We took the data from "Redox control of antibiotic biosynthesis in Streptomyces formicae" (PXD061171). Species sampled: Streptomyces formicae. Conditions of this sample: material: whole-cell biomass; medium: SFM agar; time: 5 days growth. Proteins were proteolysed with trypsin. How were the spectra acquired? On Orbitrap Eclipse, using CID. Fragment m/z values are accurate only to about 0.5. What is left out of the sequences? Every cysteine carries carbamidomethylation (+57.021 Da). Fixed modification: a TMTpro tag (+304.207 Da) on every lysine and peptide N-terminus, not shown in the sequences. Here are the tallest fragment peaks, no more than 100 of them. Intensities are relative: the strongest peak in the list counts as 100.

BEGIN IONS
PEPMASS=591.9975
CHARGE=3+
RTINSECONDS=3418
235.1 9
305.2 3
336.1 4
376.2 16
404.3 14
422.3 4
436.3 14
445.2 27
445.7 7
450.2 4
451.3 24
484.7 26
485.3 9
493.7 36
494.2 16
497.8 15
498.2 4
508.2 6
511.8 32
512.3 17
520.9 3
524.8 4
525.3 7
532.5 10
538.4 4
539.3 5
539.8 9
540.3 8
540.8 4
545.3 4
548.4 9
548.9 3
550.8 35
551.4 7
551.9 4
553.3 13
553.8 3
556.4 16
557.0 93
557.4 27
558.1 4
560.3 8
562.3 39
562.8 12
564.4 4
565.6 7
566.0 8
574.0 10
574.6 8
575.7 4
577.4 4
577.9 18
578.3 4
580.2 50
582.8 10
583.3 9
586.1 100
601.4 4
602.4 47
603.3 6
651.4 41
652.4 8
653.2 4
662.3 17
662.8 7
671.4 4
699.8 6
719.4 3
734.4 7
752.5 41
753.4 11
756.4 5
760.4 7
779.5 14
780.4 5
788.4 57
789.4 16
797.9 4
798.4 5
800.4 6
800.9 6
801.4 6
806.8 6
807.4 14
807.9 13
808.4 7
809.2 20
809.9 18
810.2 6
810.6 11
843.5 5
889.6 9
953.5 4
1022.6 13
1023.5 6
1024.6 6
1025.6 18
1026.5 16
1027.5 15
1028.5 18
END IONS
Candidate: APEWPHTAEK, probability 99%
PTMs: only the fixed ones | Theoretical neutral mass: 1772.9707 Da | Precursor mass error: +0.0 ppm | Intensity explained: 44% | Source protein: Putative large multi-functional protein (KY5_0679, A0A291Q2I4) | Position in protein: 818-827 | Organism: Streptomyces formicae | Observed mass: 1772.971 Da | Residues whose order the peaks leave open: P2-E3
Peaks accounted for:
- 451.3: y1
- 580.2: y2
- 651.4: y3
- 752.5: y4
- 889.6: y5
- 493.7: y6 2+
- 376.2: b1
- 602.4: b3
- 788.4: b4
- 1022.6: b6
- 511.8: b6 2+
- 562.3: b7 2+
- 662.3: b9 2+
- 734.4: y4-H2O
- 553.3: b7-H2O 2+
- 445.2: y5 2+ or a2
- 586.1: prec-H2O 3+
- 603.3: b3 iso1
- 652.4: y3 iso1
- 753.4: y4 iso1
- 789.4: b4 iso1
- 1023.5: b6 iso1